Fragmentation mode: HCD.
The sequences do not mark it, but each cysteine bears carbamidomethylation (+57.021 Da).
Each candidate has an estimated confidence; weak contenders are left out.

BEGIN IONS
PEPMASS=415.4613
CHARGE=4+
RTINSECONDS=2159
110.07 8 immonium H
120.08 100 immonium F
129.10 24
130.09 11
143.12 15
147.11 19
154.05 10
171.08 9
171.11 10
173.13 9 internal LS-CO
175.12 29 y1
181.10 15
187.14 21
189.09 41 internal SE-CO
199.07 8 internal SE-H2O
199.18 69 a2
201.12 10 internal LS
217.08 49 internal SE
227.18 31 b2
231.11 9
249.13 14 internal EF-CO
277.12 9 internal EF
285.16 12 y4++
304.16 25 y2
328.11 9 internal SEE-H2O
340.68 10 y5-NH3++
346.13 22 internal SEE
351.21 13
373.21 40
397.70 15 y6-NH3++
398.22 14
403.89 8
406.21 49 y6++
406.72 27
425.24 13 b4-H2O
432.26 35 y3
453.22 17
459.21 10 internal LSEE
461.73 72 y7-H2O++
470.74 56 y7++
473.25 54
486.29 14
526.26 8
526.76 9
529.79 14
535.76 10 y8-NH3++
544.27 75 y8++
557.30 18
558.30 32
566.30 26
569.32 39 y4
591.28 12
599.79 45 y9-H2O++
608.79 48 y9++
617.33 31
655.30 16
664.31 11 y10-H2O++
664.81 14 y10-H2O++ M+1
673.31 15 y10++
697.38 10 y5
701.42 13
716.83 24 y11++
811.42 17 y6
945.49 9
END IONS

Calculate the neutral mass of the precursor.
1657.816 Da = 4 × (m/z − 1.00728).

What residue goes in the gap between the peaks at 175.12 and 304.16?
The residue mass of glutamate (E) is 129.04, which matches the gap of 129.04.

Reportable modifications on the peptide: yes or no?
None.

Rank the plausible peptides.
LLSEEFENQHKER
Confidence in the match: confident

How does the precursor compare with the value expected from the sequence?
The error is +6.1 ppm, given a calculated m/z of 415.4588.

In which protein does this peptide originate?
Probable methyltransferase-like protein 25 (METTL25, Q8N6Q8), residues 416 to 428.

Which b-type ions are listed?
b2.

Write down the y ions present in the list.
y1, y2, y3, y4, y5, y6, y7, y8, y9, y10 and y11.